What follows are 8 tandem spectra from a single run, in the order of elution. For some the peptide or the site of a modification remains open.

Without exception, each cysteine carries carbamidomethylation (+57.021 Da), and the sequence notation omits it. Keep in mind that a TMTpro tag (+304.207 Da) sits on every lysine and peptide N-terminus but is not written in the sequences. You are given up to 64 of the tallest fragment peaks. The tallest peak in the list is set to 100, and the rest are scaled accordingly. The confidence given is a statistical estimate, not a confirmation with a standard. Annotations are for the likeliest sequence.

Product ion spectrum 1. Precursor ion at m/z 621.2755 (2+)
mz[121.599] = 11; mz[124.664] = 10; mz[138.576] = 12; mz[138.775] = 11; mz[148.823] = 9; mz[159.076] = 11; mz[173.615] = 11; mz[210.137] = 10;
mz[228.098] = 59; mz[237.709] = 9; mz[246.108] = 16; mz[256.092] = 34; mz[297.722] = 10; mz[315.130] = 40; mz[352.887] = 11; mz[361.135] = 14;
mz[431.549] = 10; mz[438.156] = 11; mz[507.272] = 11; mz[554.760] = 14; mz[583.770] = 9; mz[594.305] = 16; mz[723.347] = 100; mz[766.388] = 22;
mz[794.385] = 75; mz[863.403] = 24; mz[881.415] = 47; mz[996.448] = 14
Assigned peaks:
mz,ion
159.076,y2
228.098,y3-H2O
246.108,y3
361.135,y4
507.272,b2
594.305,b3
723.347,b4
766.388,a5
794.385,b5
863.403,b6-H2O
881.415,b6
996.448,b7
Ranked matches:
1. DSSEASDSAS[-18.0106] | 50%
2. DSSEASDS[-18.0106]AS | 40%
Too few site-determining ions to place the modification firmly.
Observed mass: 1240.536 Da

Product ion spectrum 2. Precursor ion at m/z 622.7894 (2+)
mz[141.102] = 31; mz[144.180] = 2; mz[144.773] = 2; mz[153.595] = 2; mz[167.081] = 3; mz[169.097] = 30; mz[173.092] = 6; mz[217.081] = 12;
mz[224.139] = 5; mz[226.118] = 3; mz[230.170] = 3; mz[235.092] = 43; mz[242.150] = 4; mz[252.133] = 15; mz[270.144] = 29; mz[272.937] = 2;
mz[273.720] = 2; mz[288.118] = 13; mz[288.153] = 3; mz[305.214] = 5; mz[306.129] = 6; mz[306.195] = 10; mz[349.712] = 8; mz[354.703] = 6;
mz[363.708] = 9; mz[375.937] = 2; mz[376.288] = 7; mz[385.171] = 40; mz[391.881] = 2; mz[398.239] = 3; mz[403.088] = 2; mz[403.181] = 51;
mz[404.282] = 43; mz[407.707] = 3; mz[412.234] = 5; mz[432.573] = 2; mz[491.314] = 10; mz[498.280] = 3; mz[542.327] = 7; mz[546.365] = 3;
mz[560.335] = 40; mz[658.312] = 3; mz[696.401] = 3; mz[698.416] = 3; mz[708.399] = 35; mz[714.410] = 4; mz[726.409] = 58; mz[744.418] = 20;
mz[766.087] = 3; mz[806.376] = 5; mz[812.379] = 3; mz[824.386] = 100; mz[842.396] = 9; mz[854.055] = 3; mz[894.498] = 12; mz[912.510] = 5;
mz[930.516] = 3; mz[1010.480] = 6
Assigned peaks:
mz,ion
141.102,internal-PA-CO
169.097,internal-PA
173.092,internal-AT
217.081,y2-H2O
235.092,y2
252.133,internal-PAT-H2O
270.144,internal-PAT
288.118,y3-H2O
305.214,intact tag
306.129,y3
376.288,a1
385.171,y4-H2O
403.181,y4
404.282,b1
491.314,b2
560.335,b3-H3PO4
658.312,b3
744.418,b5-H3PO4
824.386,b5-H2O
842.396,b5
912.510,b7-H3PO4
1010.480,b7
Ranked matches:
1. VSS[+79.9663]PSPATD | 99%
Formula: C43[13C]7H83N10[15N]2O22P
Theoretical neutral mass: 1243.5658 Da
Error: -1.2 ppm
Intensity explained: 69%
Backbone bonds with an ion: 6 of 8
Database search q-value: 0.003
Observed mass: 1243.564 Da
Stretches of unproven order: P4-S5, T8-D9

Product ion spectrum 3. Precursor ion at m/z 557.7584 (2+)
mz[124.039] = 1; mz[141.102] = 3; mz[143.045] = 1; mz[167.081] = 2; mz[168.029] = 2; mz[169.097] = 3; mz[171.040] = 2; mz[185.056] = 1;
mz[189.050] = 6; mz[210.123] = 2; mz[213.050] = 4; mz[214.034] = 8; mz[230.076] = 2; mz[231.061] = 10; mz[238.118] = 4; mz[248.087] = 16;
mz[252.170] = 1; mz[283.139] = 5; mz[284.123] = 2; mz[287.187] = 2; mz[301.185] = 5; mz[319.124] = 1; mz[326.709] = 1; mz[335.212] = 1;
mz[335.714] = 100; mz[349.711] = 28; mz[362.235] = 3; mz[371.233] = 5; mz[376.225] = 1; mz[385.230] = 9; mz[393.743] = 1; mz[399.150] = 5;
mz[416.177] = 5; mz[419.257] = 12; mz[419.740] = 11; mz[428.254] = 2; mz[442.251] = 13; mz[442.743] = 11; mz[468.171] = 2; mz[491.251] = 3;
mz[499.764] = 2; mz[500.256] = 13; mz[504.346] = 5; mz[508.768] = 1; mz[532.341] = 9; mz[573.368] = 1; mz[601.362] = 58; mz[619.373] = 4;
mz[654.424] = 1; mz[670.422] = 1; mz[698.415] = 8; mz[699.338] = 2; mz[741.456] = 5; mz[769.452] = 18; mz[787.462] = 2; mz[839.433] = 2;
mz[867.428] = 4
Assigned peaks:
mz,ion
230.076,y2-H2O
231.061,y2-NH3
248.087,y2
283.139,internal-PAN
319.124,y3
362.235,b1
399.150,y4-NH3
416.177,y4
419.257,b2
504.346,a3
508.768,precursor-H3PO4^2
532.341,b3
601.362,b4-H3PO4
698.415,b5-H3PO4
699.338,b4
769.452,b6-H3PO4
839.433,a6
867.428,b6
Ranked matches:
1. GGLS[+79.9663]PAND | 99%
Formula: C37[13C]7H73N10[15N]2O19P
Theoretical neutral mass: 1113.5028 Da
Error: -0.5 ppm
Intensity explained: 38%
Backbone bonds with an ion: 6 of 7
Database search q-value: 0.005
Observed mass: 1113.502 Da
Stretches of unproven order: N7-D8

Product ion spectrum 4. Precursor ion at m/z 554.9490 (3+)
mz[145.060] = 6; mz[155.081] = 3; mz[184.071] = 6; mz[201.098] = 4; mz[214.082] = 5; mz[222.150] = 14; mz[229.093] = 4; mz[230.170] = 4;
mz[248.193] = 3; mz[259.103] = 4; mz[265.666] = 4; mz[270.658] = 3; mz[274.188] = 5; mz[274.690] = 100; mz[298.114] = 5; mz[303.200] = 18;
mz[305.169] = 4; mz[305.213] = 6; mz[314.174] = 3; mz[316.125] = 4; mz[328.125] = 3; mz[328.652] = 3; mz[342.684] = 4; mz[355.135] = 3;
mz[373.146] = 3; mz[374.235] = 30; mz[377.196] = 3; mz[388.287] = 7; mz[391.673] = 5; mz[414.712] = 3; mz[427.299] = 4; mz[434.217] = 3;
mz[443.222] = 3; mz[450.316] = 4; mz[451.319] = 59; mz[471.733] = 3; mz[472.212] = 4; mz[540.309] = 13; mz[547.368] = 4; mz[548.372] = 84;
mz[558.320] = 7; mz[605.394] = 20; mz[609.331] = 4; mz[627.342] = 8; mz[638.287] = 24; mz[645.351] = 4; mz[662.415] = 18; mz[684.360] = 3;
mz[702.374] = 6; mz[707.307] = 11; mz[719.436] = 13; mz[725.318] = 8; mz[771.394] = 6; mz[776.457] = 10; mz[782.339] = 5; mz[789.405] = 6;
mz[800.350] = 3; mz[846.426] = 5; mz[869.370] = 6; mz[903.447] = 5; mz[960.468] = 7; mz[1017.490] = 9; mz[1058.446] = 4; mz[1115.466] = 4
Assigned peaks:
mz,ion
145.060,internal-SG
155.081,internal-GP
229.093,internal-GGGG
259.103,internal-GSGG
274.690,y2^2
303.200,y3^2
305.213,intact tag
451.319,y1
472.212,b1
548.372,y2
558.320,b3-H3PO4
605.394,y3
638.287,b3-H2O
645.351,b4-H3PO4
662.415,y4
702.374,b5-H3PO4
719.436,y5
725.318,b4-H2O
776.457,y6
782.339,b5-H2O
789.405,b6-H3PO4
800.350,b5
846.426,b7-H3PO4
869.370,b6-H2O
903.447,b8-H3PO4
960.468,b9-H3PO4
1017.490,b10-H3PO4
1058.446,b9
1115.466,b10
Ranked matches:
1. S[+79.9663]PSSGSGGGGPK | 99%
Formula: C54[13C]14H114N15[15N]4O26P
Theoretical neutral mass: 1661.8271 Da
Error: -1.2 ppm
Intensity explained: 70%
Backbone bonds with an ion: 8 of 11
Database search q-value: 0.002
Observed mass: 1661.825 Da
Stretches of unproven order: P2-G5

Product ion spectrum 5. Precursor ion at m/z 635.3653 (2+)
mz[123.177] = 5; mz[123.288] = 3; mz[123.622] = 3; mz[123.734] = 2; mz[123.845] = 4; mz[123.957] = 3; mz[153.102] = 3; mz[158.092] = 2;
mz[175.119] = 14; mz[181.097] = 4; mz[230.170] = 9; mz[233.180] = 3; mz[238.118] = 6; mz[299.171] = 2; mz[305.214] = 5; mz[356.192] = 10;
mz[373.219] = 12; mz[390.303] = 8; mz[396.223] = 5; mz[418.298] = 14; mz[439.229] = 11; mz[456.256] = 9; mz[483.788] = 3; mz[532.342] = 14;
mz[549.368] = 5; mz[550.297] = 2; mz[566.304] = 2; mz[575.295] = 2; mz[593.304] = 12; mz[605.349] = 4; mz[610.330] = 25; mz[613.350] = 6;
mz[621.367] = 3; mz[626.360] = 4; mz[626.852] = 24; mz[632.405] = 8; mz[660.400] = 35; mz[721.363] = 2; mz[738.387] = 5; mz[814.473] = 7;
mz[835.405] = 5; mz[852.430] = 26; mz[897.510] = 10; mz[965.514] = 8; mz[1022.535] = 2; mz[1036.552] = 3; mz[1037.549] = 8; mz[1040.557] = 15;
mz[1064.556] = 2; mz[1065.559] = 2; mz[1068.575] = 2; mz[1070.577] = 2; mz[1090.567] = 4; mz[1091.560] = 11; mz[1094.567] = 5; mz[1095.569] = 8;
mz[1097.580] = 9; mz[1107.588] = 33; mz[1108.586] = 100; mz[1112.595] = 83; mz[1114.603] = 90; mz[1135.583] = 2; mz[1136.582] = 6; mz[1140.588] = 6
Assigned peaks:
mz,ion
158.092,y1-NH3
175.119,y1
238.118,internal-PGT[-18.0106]
305.214,intact tag
356.192,y3-NH3
373.219,y3
390.303,a1
418.298,b1
439.229,y4-NH3
456.256,y4
532.342,b2
593.304,y6-NH3
610.330,y6
626.360,precursor-H2O^2
626.852,precursor-NH3^2
632.405,a3
660.400,b3
721.363,y7-NH3
738.387,y7
814.473,b5
835.405,y8-NH3
852.430,y8
897.510,b6
Ranked matches:
1. LNQPGT[-18.0106]PTR | 90%
Formula: C49[13C]7H93N15[15N]2O16
Theoretical neutral mass: 1268.7162 Da
Error: -0.1 ppm
Intensity explained: 36%
Backbone bonds with an ion: 6 of 8
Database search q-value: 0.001
Observed mass: 1268.716 Da
Stretches of unproven order: P4-G5, P7-T8

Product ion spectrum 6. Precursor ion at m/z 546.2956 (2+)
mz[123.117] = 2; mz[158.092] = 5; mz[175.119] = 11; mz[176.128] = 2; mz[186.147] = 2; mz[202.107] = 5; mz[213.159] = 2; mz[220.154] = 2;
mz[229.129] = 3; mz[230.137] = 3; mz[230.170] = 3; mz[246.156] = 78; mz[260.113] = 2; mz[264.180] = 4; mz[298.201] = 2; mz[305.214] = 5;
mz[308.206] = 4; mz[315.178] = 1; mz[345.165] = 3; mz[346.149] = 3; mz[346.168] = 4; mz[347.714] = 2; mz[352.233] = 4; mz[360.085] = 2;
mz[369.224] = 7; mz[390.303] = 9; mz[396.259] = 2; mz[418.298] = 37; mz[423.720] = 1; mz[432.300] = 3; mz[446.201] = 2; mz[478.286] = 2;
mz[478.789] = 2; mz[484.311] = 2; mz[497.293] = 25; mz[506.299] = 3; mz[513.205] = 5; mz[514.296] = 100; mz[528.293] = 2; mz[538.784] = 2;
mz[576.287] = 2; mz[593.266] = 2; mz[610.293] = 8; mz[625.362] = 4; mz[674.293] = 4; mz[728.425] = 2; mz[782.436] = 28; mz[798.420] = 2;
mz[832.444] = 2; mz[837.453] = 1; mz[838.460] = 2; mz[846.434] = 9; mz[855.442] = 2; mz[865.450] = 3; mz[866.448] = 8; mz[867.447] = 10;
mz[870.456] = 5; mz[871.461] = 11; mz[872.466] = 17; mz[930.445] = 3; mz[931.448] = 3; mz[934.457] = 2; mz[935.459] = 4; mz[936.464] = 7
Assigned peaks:
mz,ion
158.092,y1-NH3
175.119,y1
229.129,y2-NH3
246.156,y2
305.214,intact tag
390.303,a1
418.298,b1
514.296,precursor-CH4SO^2
610.293,y6-CH4SO
674.293,y6
782.436,b5-CH4SO
846.434,b5
Ranked matches:
1. LPS[-18.0106]M[+15.9949]DAR | 85%
2. anything else | 15%
Formula: C40[13C]7H79N11[15N]2O14S
Theoretical neutral mass: 1090.5766 Da
Error: +0.1 ppm
Intensity explained: 60%
Backbone bonds with an ion: 3 of 6
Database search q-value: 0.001
Observed mass: 1090.577 Da
Stretches of unproven order: P2-D5

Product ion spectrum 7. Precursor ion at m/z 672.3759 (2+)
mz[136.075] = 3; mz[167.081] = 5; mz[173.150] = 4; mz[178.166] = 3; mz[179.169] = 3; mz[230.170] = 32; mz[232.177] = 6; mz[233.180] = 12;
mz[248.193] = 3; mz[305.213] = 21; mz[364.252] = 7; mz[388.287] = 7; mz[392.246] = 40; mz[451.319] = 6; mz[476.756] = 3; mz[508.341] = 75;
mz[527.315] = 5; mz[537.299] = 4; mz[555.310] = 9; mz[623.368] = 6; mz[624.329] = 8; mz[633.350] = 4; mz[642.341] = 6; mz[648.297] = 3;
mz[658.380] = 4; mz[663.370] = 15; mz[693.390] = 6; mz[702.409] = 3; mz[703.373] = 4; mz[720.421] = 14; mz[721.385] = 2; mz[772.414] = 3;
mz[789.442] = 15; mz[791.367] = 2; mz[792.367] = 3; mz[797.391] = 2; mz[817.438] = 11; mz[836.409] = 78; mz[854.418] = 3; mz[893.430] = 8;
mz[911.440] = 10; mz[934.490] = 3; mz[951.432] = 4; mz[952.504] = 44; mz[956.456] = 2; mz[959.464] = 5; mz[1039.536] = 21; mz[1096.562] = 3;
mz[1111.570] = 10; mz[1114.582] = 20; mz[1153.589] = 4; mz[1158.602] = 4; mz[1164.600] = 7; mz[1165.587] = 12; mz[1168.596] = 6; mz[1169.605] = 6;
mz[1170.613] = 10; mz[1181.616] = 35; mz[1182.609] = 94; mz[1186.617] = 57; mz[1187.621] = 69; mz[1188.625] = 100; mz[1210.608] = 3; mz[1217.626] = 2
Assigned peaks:
mz,ion
136.075,imm Y
305.213,intact tag
364.252,a1
392.246,b1
451.319,y1
476.756,y6^2
508.341,y2
527.315,a2
537.299,b2-H2O
555.310,b2
623.368,y3
624.329,b3
663.370,precursor-H2O^2
693.390,a4
702.409,y4-H2O
703.373,b4-H2O
720.421,y4
721.385,b4
772.414,y5-NH3
789.442,y5
836.409,b5
893.430,b6
934.490,y6-H2O
952.504,y6
Ranked matches:
1. SYS[-18.0106]PDGK | 90%
Formula: C48[13C]14H96N10[15N]4O18
Theoretical neutral mass: 1342.7378 Da
Error: -0.4 ppm
Intensity explained: 39%
Backbone bonds with an ion: 6 of 6
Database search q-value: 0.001
Observed mass: 1342.737 Da
Stretches of unproven order: none

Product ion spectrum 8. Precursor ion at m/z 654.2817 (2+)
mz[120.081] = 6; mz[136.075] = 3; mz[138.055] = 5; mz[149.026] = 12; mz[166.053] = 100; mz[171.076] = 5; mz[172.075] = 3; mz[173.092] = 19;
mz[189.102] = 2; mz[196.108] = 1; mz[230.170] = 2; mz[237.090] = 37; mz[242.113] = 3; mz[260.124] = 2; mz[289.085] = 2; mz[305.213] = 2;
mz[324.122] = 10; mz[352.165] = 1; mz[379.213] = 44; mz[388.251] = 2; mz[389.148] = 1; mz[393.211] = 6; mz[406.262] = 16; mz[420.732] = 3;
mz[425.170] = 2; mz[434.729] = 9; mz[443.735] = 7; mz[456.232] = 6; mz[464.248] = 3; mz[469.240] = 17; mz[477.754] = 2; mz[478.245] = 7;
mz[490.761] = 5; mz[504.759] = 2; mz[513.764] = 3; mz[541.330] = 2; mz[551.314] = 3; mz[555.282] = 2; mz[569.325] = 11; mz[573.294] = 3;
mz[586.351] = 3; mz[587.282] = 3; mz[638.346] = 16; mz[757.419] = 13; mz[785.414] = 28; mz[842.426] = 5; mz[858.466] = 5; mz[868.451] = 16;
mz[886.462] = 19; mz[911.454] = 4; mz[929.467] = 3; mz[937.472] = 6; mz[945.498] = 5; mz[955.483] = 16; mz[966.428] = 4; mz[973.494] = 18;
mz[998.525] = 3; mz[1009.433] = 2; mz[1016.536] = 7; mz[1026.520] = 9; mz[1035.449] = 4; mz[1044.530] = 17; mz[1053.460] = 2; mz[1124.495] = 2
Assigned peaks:
mz,ion
120.081,imm F
136.075,imm Y
166.053,y1
173.092,y2-CH4SO
237.090,y2
260.124,y3-CH4SO
305.213,intact tag
324.122,y3
406.262,b1
425.170,y4
541.330,a2
551.314,b2-H2O
569.325,b2
638.346,b3-H3PO4
785.414,b4-H3PO4
886.462,b5-H3PO4
966.428,b5-H2O
973.494,b6-H3PO4
1044.530,b7-H3PO4
1053.460,b6-H2O
1124.495,b7-H2O
Ranked matches:
1. TYS[+79.9663]FTSAM[+15.9949] | 99%
Formula: C48[13C]7H84N9[15N]2O21PS
Theoretical neutral mass: 1306.5477 Da
Error: +0.9 ppm
Intensity explained: 55%
Backbone bonds with an ion: 6 of 7
Observed mass: 1306.549 Da
Stretches of unproven order: S3-F4

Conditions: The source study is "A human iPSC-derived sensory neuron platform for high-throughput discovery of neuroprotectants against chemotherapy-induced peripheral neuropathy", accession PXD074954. The sample derives from Homo sapiens. The study builds a human iPSC-derived sensory neuron model of paclitaxel-induced axon degeneration and screens kinase inhibitors for neuroprotection, identifying STE20 kinases (MAP4K4, MINK1, TNIK) as targets. This dataset holds the 24 high-pH reversed-phase fractions of one TMTpro 18plex phosphoproteome multiplex, in which the compared conditions are mixed within each run. Conditions of this sample: run type: fraction series; extract: Fe-NTA phosphopeptide enrichment; fraction: 6. The protein sample was treated with trypsin for digestion. Fragmentation by HCD; spectra measured on Orbitrap Ascend.